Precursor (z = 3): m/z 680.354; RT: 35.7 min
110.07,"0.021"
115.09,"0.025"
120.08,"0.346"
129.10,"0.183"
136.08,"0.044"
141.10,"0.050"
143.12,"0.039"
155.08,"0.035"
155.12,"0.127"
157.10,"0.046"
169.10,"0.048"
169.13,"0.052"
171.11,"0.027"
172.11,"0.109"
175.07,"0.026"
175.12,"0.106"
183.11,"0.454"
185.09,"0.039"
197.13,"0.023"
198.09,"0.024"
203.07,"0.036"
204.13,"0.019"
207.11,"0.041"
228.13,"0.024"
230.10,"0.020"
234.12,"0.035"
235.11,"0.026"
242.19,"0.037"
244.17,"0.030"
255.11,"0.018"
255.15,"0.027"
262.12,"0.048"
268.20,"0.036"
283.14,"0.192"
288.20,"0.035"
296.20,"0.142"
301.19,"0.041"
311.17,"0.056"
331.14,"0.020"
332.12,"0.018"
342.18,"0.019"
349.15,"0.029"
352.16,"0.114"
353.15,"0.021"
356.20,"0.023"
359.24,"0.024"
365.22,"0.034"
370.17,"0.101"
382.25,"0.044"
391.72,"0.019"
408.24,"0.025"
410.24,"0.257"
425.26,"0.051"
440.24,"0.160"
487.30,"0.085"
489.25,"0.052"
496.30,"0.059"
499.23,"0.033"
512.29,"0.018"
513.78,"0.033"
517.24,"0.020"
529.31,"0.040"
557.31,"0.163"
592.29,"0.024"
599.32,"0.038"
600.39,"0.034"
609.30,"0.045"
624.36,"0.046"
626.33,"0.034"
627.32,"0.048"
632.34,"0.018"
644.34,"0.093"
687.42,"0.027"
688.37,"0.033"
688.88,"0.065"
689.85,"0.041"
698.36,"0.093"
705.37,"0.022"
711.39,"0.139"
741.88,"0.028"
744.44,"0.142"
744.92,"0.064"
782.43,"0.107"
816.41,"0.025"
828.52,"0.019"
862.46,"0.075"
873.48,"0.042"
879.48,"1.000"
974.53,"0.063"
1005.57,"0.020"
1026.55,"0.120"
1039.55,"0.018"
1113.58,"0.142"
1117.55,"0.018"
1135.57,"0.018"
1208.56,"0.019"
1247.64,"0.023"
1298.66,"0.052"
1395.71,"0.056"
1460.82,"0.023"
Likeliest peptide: [Delta:H(2)C(2)]-VGLNFSPGQSFPASQAHLR (90%)
Monoisotopic mass: 2038.0385 Da
Explained intensity: 71%
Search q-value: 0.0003
Observed mass: 2038.040 Da
Residues the ladder does not order: V1-G2, G8-Q9
Peaks accounted for:
immonium H 110.07
immonium F 120.08
internal PA-CO 141.10
internal GL-CO 143.12
internal PG 155.08
a2+ 155.12
internal SP-CO 157.10
internal PA 169.10
internal GL 171.11
y1+ 175.12
b2+ 183.11
internal SP 185.09
internal FS-CO 207.11
internal LN 228.13
internal NF-CO 234.12
internal FS 235.11
internal NF 262.12
a3+ 268.20
internal PGQ 283.14
y2+ 288.20
b3+ 296.20
internal NFS-H2O 331.14
internal NFS 349.15
y6++ 356.20
internal SPGQ 370.17
a4+ 382.25
y7++ 391.72
y3-NH3+ 408.24
b4+ 410.24
y3+ 425.26
y8++ 440.24
y4+ 496.30
y9++ 513.78
internal PGQSF 517.24
a5+ 529.31
b5+ 557.31
internal PASQAH 592.29
y5+ 624.36
b6-H2O+ 626.33
b6+ 644.34
y13-NH3++ 689.85
y13++ 698.36
y6+ 711.39
y14++ 741.88
y7+ 782.43
y8-NH3+ 862.46
y8+ 879.48
y9+ 1026.55
y10+ 1113.58
y12+ 1298.66
y13+ 1395.71

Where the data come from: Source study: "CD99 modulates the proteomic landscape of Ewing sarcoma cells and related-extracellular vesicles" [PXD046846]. Source organism: Homo sapiens. Conditions of this sample: strain: TC-71; material: extracellular vesicles from cell culture medium; health: Ewing sarcoma; medium: IMDM with 10% vesicle-depleted fetal bovine serum; time: 24 h conditioning; extract: RIPA lysate, tryptic digest. Protein cleavage by trypsin. Mass spectrometer: Q Exactive.